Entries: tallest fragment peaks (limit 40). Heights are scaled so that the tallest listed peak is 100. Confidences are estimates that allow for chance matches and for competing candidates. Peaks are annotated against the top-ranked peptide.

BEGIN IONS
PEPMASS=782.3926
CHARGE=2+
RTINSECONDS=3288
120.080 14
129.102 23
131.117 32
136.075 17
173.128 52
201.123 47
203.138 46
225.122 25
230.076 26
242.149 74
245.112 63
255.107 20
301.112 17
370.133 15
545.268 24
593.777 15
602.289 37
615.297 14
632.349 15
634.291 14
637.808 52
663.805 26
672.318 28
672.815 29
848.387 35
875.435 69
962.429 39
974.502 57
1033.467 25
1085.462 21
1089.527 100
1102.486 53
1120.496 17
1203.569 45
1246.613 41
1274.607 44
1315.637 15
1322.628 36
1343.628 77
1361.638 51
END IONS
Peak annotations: 120.080 imm F; 173.128 int. SL-CO; 201.123 int. SL; 203.138 y2; 225.122 b2-NH3; 230.076 int. DN; 242.149 b2; 301.112 int. DNA; 545.268 b9++; 593.777 b10-NH3++; 602.289 b10++; 632.349 b5; 637.808 b11++; 672.318 y7-NH3; 672.815 b12-NH3++; 875.435 b7; 974.502 b8; 1089.527 b9; 1203.569 b10; 1246.613 a11; 1274.607 b11; 1322.628 y12; 1343.628 b12-H2O; 1361.638 b12
Candidate: LQSFRQDVDNASLA
Est. probability: 0.99
Modified residues: none
Chemical formula: C66H106N20O24
Precursor error: +1.1 ppm
Matched intensity: 70%
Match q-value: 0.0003
Protein: Vimentin (VIM, P08670)
Organism: Homo sapiens
Precursor neutral mass: 1562.771 Da
Residues the ladder does not order: L1-Q2, S3-R5, Q6-D7, L13-A14

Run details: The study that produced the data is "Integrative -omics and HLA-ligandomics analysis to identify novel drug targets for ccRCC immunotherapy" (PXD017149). Origin (species): Homo sapiens. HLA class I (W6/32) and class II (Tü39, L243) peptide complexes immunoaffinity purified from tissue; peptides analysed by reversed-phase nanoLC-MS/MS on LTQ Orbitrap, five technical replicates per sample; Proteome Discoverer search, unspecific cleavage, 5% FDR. Recorded for this sample: material: tumor tissue; clinical group: clear cell renal cell carcinoma; extract: HLA class II peptides (Tü39 and L243 immunoprecipitation). Was there a digestion step? No, the peptides were measured without protease treatment. How were the spectra acquired? On LTQ Orbitrap, using HCD.